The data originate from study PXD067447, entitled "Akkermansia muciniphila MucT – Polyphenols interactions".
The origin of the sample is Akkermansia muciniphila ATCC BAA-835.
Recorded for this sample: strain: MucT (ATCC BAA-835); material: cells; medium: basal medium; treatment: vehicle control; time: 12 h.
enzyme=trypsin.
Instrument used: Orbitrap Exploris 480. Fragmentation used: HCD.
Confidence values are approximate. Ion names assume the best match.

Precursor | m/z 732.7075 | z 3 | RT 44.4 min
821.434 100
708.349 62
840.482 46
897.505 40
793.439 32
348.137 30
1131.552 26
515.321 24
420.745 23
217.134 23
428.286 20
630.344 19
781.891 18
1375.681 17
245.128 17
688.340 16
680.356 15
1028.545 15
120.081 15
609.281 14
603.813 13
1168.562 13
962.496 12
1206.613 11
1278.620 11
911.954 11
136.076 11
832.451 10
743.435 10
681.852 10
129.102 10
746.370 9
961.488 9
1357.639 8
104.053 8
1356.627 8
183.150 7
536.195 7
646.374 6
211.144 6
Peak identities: 428.286 (y(4)) | 515.321 (y(5)) | 630.344 (y(6)) | 743.435 (y(7)) | 840.482 (y(8)) | 420.745 (y(8)²⁺) | 897.505 (y(9)) | 1028.545 (y(10)) | 1131.552 (y(11)) | 1278.620 (y(12)) | 1375.681 (y(13)) | 688.340 (y(13)²⁺) | 609.281 (b(5)) | 708.349 (b(6)) | 821.434 (b(7)) | 1168.562 (b(10)) | 1356.627 (b(12)) | 129.102 (y(1)-H2O) | 680.356 (a(6)) | 793.439 (a(7)) | 183.150 (int IP-CO) | 211.144 (int IP) | 217.134 (int PF-CO) | 245.128 (int PF) | 348.137 (int PFC) | 104.053 (imm. M) | 120.081 (imm. F) | 136.076 (imm. Y) | 1357.639 (b(12) iso1)
Leading candidate: GRTMYVIPFCMGPLDSPLAK
ID confidence: secure, 99%
Modified residues: none; Elemental formula: C99H158N24O26S3; Calculated mass: 2195.0941 Da; Intensity explained: 85%; Backbone bonds with an ion: 12 of 19; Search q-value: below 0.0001; Protein: Phosphoenolpyruvate carboxykinase [GTP] (pckG, B2URF0); Position in protein: 111-130; Precursor neutral mass: 2195.101 Da; Order not fixed by the main ion series: G1-Y5, P17-K20